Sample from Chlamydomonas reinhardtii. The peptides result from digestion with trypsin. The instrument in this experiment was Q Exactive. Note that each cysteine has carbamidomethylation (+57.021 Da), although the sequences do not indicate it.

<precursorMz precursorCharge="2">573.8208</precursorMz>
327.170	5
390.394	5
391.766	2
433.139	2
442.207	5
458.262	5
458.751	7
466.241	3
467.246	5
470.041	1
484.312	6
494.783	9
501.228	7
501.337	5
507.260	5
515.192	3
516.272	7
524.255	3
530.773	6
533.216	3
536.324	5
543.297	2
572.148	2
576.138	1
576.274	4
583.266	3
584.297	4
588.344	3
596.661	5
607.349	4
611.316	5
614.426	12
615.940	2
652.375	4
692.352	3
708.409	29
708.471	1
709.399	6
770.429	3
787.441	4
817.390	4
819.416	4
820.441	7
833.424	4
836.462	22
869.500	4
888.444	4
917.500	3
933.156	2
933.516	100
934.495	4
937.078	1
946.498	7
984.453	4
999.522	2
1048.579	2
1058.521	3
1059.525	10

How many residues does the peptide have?
A total of 10 residues.

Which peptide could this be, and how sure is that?
VNPQTAFLTR, probability 0.99

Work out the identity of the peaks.
458.262: y8-H2O++, 458.751: y8-NH3++, 536.324: y4+, 607.349: y5+, 611.316: b6+, 708.409: y6+, 836.462: y7+, 933.516: y8+